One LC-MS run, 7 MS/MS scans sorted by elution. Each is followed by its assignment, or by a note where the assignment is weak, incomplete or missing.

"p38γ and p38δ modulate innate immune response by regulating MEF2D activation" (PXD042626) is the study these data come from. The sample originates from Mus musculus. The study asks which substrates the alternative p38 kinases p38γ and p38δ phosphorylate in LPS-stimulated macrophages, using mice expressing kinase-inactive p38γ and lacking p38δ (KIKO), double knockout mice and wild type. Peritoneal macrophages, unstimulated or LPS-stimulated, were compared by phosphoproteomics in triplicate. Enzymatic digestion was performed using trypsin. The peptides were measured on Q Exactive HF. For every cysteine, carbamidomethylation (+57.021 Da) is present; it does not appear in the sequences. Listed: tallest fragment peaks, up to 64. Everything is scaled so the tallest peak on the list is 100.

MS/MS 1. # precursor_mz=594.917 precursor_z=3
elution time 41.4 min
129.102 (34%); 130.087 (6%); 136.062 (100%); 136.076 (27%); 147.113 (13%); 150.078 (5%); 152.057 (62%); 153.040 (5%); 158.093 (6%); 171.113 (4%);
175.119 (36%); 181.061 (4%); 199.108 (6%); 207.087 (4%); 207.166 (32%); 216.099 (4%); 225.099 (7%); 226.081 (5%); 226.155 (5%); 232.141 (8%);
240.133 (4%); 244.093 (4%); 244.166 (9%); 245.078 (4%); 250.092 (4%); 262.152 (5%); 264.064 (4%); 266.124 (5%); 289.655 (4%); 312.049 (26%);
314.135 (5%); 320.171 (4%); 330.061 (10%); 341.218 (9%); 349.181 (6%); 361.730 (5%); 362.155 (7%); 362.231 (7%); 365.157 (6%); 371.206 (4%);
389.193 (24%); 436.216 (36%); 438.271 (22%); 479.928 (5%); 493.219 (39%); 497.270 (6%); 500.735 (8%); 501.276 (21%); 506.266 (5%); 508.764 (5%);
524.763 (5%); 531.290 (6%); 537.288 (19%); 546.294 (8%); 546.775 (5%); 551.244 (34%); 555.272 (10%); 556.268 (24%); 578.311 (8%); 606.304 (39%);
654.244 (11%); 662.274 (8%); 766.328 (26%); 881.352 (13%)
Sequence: TGS(+79.97)HQIPTDSQDSSSR
Match probability: 50%
Other possibilities: T(+79.97)GSHQIPTDSQDSSSR 45%
Positional isomers that this scan does not fully resolve.
Organism: Mus musculus
Peak assignments, assuming the first:
129.102 (34%) <none>; 130.087 (6%) <none>; 136.062 (100%) <none>; 136.076 (27%) <none>; 147.113 (13%) <none>; 150.078 (5%) <none>; 152.057 (62%) <none>; 153.040 (5%) <none>; 158.093 (6%) <y1-NH3>; 171.113 (4%) <none>;
175.119 (36%) <y1>; 181.061 (4%) <none>; 199.108 (6%) <none>; 207.087 (4%) <none>; 207.166 (32%) <none>; 216.099 (4%) <none>; 225.099 (7%) <none>; 226.081 (5%) <none>; 226.155 (5%) <none>; 232.141 (8%) <none>;
240.133 (4%) <none>; 244.093 (4%) <none>; 244.166 (9%) <none>; 245.078 (4%) <none>; 250.092 (4%) <none>; 262.152 (5%) <y2>; 264.064 (4%) <none>; 266.124 (5%) <none>; 289.655 (4%) <none>; 312.049 (26%) <none>;
314.135 (5%) <internal PTD>; 320.171 (4%) <none>; 330.061 (10%) <none>; 341.218 (9%) <none>; 349.181 (6%) <y3>; 361.730 (5%) <none>; 362.155 (7%) <none>; 362.231 (7%) <none>; 365.157 (6%) <b4-H3PO4>; 371.206 (4%) <none>;
389.193 (24%) <none>; 436.216 (36%) <y4>; 438.271 (22%) <none>; 479.928 (5%) <none>; 493.219 (39%) <b5-H3PO4>; 497.270 (6%) <none>; 500.735 (8%) <none>; 501.276 (21%) <none>; 506.266 (5%) <none>; 508.764 (5%) <none>;
524.763 (5%) <none>; 531.290 (6%) <none>; 537.288 (19%) <none>; 546.294 (8%) <none>; 546.775 (5%) <none>; 551.244 (34%) <y5>; 555.272 (10%) <none>; 556.268 (24%) <none>; 578.311 (8%) <none>; 606.304 (39%) <b6-H3PO4>;
654.244 (11%) <none>; 662.274 (8%) <y6-NH3>; 766.328 (26%) <y7>; 881.352 (13%) <none>

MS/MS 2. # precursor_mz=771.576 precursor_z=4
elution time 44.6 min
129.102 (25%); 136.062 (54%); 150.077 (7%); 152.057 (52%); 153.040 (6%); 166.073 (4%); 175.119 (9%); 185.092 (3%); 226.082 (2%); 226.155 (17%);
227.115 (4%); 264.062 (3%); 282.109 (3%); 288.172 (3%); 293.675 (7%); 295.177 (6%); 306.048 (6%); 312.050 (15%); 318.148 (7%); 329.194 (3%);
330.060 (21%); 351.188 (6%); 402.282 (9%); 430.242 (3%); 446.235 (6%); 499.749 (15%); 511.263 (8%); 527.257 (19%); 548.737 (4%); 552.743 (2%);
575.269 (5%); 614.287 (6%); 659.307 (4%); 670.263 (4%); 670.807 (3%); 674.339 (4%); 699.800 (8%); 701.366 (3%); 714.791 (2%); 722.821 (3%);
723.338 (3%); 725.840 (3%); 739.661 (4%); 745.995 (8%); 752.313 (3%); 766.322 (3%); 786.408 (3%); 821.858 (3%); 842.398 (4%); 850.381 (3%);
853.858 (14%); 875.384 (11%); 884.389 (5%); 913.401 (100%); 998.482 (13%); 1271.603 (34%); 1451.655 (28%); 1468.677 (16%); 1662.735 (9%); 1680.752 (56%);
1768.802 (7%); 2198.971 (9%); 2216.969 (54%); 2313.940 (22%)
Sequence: SRPADSPSDPKS(+79.97)PDQS(+79.97)PTEQDDRTPGR
Match probability: 85%
Other possibilities: anything else 15%
Bonds covered: 9 of 26
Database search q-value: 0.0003
Organism: Mus musculus
Peak assignments:
129.102 (25%) <none>; 136.062 (54%) <none>; 150.077 (7%) <none>; 152.057 (52%) <none>; 153.040 (6%) <none>; 166.073 (4%) <none>; 175.119 (9%) <y1>; 185.092 (3%) <none>; 226.082 (2%) <none>; 226.155 (17%) <none>;
227.115 (4%) <b2-NH3>; 264.062 (3%) <none>; 282.109 (3%) <none>; 288.172 (3%) <none>; 293.675 (7%) <y5 2+>; 295.177 (6%) <none>; 306.048 (6%) <none>; 312.050 (15%) <none>; 318.148 (7%) <none>; 329.194 (3%) <y3>;
330.060 (21%) <none>; 351.188 (6%) <y6 2+>; 402.282 (9%) <none>; 430.242 (3%) <y4>; 446.235 (6%) <none>; 499.749 (15%) <none>; 511.263 (8%) <none>; 527.257 (19%) <b5>; 548.737 (4%) <none>; 552.743 (2%) <none>;
575.269 (5%) <none>; 614.287 (6%) <b6>; 659.307 (4%) <none>; 670.263 (4%) <none>; 670.807 (3%) <y12-H3PO4 2+>; 674.339 (4%) <none>; 699.800 (8%) <none>; 701.366 (3%) <y6>; 714.791 (2%) <none>; 722.821 (3%) <none>;
723.338 (3%) <none>; 725.840 (3%) <none>; 739.661 (4%) <none>; 745.995 (8%) <none>; 752.313 (3%) <none>; 766.322 (3%) <none>; 786.408 (3%) <none>; 821.858 (3%) <none>; 842.398 (4%) <none>; 850.381 (3%) <none>;
853.858 (14%) <none>; 875.384 (11%) <none>; 884.389 (5%) <none>; 913.401 (100%) <b9>; 998.482 (13%) <none>; 1271.603 (34%) <y11>; 1451.655 (28%) <none>; 1468.677 (16%) <y13-H3PO4>; 1662.735 (9%) <none>; 1680.752 (56%) <y15-H3PO4>;
1768.802 (7%) <none>; 2198.971 (9%) <none>; 2216.969 (54%) <none>; 2313.940 (22%) <none>

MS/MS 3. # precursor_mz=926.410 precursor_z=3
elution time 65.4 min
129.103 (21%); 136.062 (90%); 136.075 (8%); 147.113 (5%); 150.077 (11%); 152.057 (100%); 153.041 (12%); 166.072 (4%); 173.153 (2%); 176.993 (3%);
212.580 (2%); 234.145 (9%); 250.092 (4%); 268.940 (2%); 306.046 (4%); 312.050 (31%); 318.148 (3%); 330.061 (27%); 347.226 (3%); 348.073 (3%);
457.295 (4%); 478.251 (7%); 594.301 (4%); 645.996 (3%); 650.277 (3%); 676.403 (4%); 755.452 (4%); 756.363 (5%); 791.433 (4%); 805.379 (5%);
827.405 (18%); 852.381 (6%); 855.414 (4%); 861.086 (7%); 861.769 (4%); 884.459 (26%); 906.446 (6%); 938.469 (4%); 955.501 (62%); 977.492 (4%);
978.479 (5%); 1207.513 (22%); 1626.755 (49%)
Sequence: KTARPNSEAPLS(+79.97)GS(+79.97)EDADDSNKLSK
Match probability: 90%
Bonds covered: 10 of 24
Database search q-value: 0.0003
Organism: Mus musculus
Peak assignments:
129.103 (21%) <y1-H2O>; 136.062 (90%) <none>; 136.075 (8%) <none>; 147.113 (5%) <y1>; 150.077 (11%) <none>; 152.057 (100%) <none>; 153.041 (12%) <none>; 166.072 (4%) <none>; 173.153 (2%) <none>; 176.993 (3%) <none>;
212.580 (2%) <none>; 234.145 (9%) <y2>; 250.092 (4%) <none>; 268.940 (2%) <none>; 306.046 (4%) <none>; 312.050 (31%) <none>; 318.148 (3%) <none>; 330.061 (27%) <none>; 347.226 (3%) <y3>; 348.073 (3%) <none>;
457.295 (4%) <b4>; 478.251 (7%) <b9 2+>; 594.301 (4%) <none>; 645.996 (3%) <none>; 650.277 (3%) <none>; 676.403 (4%) <y6>; 755.452 (4%) <none>; 756.363 (5%) <none>; 791.433 (4%) <y7>; 805.379 (5%) <none>;
827.405 (18%) <none>; 852.381 (6%) <none>; 855.414 (4%) <none>; 861.086 (7%) <none>; 861.769 (4%) <none>; 884.459 (26%) <b8>; 906.446 (6%) <y8>; 938.469 (4%) <b9-NH3>; 955.501 (62%) <b9>; 977.492 (4%) <y9>;
978.479 (5%) <none>; 1207.513 (22%) <none>; 1626.755 (49%) <none>

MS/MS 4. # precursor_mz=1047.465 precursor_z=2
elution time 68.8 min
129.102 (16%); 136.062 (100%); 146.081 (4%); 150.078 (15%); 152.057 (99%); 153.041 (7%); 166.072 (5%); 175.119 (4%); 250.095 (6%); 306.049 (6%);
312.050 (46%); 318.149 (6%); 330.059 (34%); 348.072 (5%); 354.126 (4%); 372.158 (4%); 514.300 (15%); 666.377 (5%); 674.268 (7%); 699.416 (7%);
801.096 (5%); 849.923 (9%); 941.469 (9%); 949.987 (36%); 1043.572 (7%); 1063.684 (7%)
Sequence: T(+79.97)VSDNSLSS(+79.97)SKEGKPELR
Match probability: 10%
Other possibilities: T(+79.97)VS(+79.97)DNSLSSSKEGKPELR 5%; T(+79.97)VSDNS(+79.97)LSSSKEGKPELR 5%; T(+79.97)VSDNSLS(+79.97)SSKEGKPELR 5%; anything else 75%
Positional isomers that this scan does not fully resolve.
Peak assignments, assuming the first:
129.102 (16%) <none>; 136.062 (100%) <none>; 146.081 (4%) <none>; 150.078 (15%) <none>; 152.057 (99%) <none>; 153.041 (7%) <none>; 166.072 (5%) <none>; 175.119 (4%) <y1>; 250.095 (6%) <none>; 306.049 (6%) <none>;
312.050 (46%) <none>; 318.149 (6%) <none>; 330.059 (34%) <none>; 348.072 (5%) <none>; 354.126 (4%) <none>; 372.158 (4%) <none>; 514.300 (15%) <y4>; 666.377 (5%) <none>; 674.268 (7%) <none>; 699.416 (7%) <y6>;
801.096 (5%) <none>; 849.923 (9%) <none>; 941.469 (9%) <none>; 949.987 (36%) <none>; 1043.572 (7%) <y9>; 1063.684 (7%) <none>

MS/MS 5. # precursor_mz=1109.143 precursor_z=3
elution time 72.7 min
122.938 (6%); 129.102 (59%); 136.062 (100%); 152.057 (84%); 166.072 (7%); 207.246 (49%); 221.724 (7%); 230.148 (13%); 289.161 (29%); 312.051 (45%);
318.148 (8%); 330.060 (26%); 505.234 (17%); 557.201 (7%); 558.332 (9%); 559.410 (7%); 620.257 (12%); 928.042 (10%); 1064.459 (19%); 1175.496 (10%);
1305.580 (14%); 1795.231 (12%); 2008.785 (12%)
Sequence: TKEYVS(+79.97)NDATQSDDEEKLQSQQTDTDGGR
Match probability: 20%
Other possibilities: TKEYVSNDATQS(+79.97)DDEEKLQSQQTDTDGGR 15%; TKEY(+79.97)VSNDATQSDDEEKLQSQQTDTDGGR 10%; TKEYVSNDAT(+79.97)QSDDEEKLQSQQTDTDGGR 10%; anything else 45%
Positional isomers that this scan does not fully resolve.
Peak assignments, assuming the first:
122.938 (6%) <none>; 129.102 (59%) <none>; 136.062 (100%) <none>; 152.057 (84%) <none>; 166.072 (7%) <none>; 207.246 (49%) <none>; 221.724 (7%) <none>; 230.148 (13%) <b2>; 289.161 (29%) <y3>; 312.051 (45%) <none>;
318.148 (8%) <none>; 330.060 (26%) <none>; 505.234 (17%) <y5>; 557.201 (7%) <none>; 558.332 (9%) <none>; 559.410 (7%) <none>; 620.257 (12%) <y6>; 928.042 (10%) <none>; 1064.459 (19%) <y10>; 1175.496 (10%) <y11-NH3>;
1305.580 (14%) <y12>; 1795.231 (12%) <none>; 2008.785 (12%) <none>

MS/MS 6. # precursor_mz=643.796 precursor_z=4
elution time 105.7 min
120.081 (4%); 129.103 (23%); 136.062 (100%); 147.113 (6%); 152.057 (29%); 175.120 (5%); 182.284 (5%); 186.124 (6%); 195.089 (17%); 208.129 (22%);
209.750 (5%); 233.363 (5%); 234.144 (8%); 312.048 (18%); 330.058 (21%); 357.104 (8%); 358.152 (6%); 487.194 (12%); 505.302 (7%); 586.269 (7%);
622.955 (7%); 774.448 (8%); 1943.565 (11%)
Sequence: GHYEVTGSDDEAGKLQGS(+79.97)GVSLASK
Match probability: 40%
Other possibilities: GHYEVTGS(+79.97)DDEAGKLQGSGVSLASK 25%; GHYEVT(+79.97)GSDDEAGKLQGSGVSLASK 15%; anything else 20%
Positional isomers that this scan does not fully resolve.
Organism: Mus musculus
Peak assignments, assuming the first:
120.081 (4%) <none>; 129.103 (23%) <y1-H2O>; 136.062 (100%) <none>; 147.113 (6%) <y1>; 152.057 (29%) <none>; 175.120 (5%) <none>; 182.284 (5%) <none>; 186.124 (6%) <none>; 195.089 (17%) <b2>; 208.129 (22%) <none>;
209.750 (5%) <none>; 233.363 (5%) <none>; 234.144 (8%) <y2>; 312.048 (18%) <none>; 330.058 (21%) <none>; 357.104 (8%) <none>; 358.152 (6%) <b3>; 487.194 (12%) <b4>; 505.302 (7%) <y5>; 586.269 (7%) <b5>;
622.955 (7%) <none>; 774.448 (8%) <none>; 1943.565 (11%) <none>

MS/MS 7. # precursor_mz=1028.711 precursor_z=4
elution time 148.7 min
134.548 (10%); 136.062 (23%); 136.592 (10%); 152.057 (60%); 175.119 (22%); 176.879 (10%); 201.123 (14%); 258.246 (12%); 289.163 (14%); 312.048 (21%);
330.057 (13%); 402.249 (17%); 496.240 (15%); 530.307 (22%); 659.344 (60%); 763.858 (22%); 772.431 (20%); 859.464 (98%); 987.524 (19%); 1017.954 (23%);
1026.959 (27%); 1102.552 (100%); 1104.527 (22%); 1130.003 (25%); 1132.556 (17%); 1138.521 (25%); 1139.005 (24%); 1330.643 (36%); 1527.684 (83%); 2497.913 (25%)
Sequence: FQDDRVTNGVHQEPNTGSS(+79.97)PGS(+79.97)PTLDIDQSIEQLNR
Match probability: 45%
Other possibilities: FQDDRVTNGVHQEPNTGS(+79.97)SPGS(+79.97)PTLDIDQSIEQLNR 10%; FQDDRVTNGVHQEPNTGS(+79.97)S(+79.97)PGSPTLDIDQSIEQLNR 10%; FQDDRVTNGVHQEPNT(+79.97)GSSPGS(+79.97)PTLDIDQSIEQLNR 5%; anything else 30%
Positional isomers that this scan does not fully resolve.
Peak assignments, assuming the first:
134.548 (10%) <none>; 136.062 (23%) <none>; 136.592 (10%) <none>; 152.057 (60%) <none>; 175.119 (22%) <y1>; 176.879 (10%) <none>; 201.123 (14%) <internal VT>; 258.246 (12%) <none>; 289.163 (14%) <y2>; 312.048 (21%) <none>;
330.057 (13%) <none>; 402.249 (17%) <y3>; 496.240 (15%) <none>; 530.307 (22%) <y4>; 659.344 (60%) <y5>; 763.858 (22%) <b13 2+>; 772.431 (20%) <y6>; 859.464 (98%) <y7>; 987.524 (19%) <y8>; 1017.954 (23%) <none>;
1026.959 (27%) <none>; 1102.552 (100%) <y9>; 1104.527 (22%) <none>; 1130.003 (25%) <none>; 1132.556 (17%) <b10>; 1138.521 (25%) <none>; 1139.005 (24%) <y21-H3PO4 2+>; 1330.643 (36%) <y11>; 1527.684 (83%) <none>; 2497.913 (25%) <none>